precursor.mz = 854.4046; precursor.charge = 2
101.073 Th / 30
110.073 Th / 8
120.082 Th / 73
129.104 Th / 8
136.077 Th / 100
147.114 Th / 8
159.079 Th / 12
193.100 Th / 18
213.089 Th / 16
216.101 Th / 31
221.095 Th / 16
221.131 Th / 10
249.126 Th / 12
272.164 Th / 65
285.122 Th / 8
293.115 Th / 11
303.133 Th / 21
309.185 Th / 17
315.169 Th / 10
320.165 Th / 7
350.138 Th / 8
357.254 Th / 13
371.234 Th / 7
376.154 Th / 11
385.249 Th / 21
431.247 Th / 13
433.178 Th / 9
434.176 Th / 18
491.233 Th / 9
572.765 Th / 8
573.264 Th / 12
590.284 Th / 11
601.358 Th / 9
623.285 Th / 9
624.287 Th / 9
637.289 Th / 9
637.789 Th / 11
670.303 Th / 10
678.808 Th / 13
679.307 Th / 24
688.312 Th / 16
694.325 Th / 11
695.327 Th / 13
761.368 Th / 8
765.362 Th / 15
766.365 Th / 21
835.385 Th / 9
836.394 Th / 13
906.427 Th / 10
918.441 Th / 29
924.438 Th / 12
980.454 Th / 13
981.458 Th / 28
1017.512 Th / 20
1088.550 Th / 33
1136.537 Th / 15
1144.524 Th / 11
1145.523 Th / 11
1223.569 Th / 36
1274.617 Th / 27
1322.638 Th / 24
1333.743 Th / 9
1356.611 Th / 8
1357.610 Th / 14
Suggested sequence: SSQMWAVSDDGIHFK
Probability correct: 99%
Not ruled out: -
Molecular formula: C75H110N20O24S | Calculated monoisotopic mass: 1706.7723 Da | Matched intensity: 25% | Bond coverage: 8 of 14 | Neutral mass: 1706.795 Da
Marked peaks: Q immonium at 101.073, H immonium at 110.073, F immonium at 120.082, y(1)-H2O at 129.104, y(1) at 147.114, b(3)-H2O at 285.122, b(3) at 303.133, y(3) at 431.247, b(4) at 434.176, y(5) at 601.358, y(8) at 918.441, y(9) at 1017.512, y(10) at 1088.550
Likely interfering peptide: TGLIVSGDQFVQDEAK/2 at m/z 853.94, with b(2) at 159.079, b(3) at 272.164, b(4) at 385.249, y(5) at 590.284, y(10) at 1136.537, y(11) at 1223.569, y(12) at 1322.638

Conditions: Cells lysed in 8 M urea by bead beating, reduced (DTT), alkylated (chloroacetamide), trypsin digested, desalted; nanoLC C18 50 min gradient on Q Exactive HF-X, DDA, HCD, positive mode, label-free quantification. Sample details: material: bacterial cells; medium: meat simulation medium; time: exponential growth phase. The digestion used trypsin. Run on Q Exactive HF-X, fragmented with HCD.